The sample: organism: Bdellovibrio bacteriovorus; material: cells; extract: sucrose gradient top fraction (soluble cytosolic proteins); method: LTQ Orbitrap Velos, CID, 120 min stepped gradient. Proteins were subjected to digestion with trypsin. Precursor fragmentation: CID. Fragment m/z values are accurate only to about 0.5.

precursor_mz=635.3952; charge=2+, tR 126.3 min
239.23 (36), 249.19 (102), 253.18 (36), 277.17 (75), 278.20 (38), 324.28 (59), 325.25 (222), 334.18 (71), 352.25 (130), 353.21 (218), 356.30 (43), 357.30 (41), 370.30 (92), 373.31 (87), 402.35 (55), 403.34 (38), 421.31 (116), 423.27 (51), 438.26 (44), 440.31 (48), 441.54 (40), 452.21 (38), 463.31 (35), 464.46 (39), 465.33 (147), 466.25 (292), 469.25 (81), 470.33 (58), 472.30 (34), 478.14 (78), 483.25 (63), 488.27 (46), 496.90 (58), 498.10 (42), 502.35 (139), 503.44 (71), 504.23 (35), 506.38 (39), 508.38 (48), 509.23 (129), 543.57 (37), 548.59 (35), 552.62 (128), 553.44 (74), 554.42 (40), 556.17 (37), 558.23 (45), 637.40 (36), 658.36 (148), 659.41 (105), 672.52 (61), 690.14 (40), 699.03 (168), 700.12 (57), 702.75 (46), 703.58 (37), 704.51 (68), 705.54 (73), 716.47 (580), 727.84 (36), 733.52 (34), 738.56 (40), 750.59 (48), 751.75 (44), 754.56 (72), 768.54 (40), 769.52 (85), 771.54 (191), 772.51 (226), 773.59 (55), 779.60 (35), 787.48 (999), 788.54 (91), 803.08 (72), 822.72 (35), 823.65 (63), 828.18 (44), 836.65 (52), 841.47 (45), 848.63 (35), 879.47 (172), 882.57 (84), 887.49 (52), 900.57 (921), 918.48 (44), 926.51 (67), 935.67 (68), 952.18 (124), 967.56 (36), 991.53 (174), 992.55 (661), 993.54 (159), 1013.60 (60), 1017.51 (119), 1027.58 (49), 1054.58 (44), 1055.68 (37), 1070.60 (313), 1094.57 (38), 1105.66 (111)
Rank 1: QAGILATIELLK (0.99)
Modified residues: none
Formula: C58H104N14O17
Precursor error: +4.3 ppm
Intensity explained: 50%
Bonds covered: 7 of 11
Source protein: Endonuclease III (nth, Q6MQ89)
Organism: Bdellovibrio bacteriovorus
Observed mass: 1268.776 Da
Order taken from the database: Q1-A2, T7-I8, L10-K12
Peak annotations: 352.25 = b4-H2O, 353.21 = b4-NH3, 370.30 = b4, 373.31 = y3, 465.33 = b5-H2O, 466.25 = b5-NH3, 483.25 = b5, 502.35 = y4, 637.40 = b7-H2O, 716.47 = y6, 768.54 = b8, 769.52 = y7-H2O, 787.48 = y7, 788.54 = y7 isotope, 879.47 = b9-H2O, 882.57 = y8-H2O, 900.57 = y8, 992.55 = b10-H2O, 1013.60 = y9, 1070.60 = y10, 1105.66 = b11-H2O